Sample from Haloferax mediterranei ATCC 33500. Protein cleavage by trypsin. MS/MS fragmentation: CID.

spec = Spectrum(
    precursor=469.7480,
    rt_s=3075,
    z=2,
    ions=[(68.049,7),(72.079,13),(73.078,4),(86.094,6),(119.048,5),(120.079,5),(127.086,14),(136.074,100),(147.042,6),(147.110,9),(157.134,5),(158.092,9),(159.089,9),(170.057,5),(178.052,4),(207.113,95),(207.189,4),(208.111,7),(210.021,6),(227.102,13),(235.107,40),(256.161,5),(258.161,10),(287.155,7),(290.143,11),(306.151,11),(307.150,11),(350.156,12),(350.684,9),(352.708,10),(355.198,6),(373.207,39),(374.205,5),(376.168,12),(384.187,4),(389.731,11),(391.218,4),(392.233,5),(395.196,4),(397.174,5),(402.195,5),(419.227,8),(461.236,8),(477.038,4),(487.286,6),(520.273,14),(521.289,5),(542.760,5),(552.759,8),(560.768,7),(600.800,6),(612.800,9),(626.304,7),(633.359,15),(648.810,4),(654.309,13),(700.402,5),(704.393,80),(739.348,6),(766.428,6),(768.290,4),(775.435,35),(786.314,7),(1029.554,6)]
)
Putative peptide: YAALFPEK
Estimated probability: 90%
Not ruled out: n/a
Modified residues: none
Theoretical neutral mass: 937.4909 Da
Precursor error: -10.1 ppm
Explained intensity: 60%
Cleavages seen: 6 of 7
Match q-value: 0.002
Species: Haloferax mediterranei
Ion assignments: Imm-Y at 136.07, a2 at 207.11, y6 at 704.39, b2 at 235.11, y3 at 373.21, y7 at 775.44, y5 at 633.36, y4 at 520.27, PE internal at 227.10, b3 at 306.15, y6^2 at 352.71, y1 at 147.11, prec-17^2 at 461.24, b4 at 419.23, y3-18 at 355.20, Imm-L/I at 86.09, Imm-F at 120.08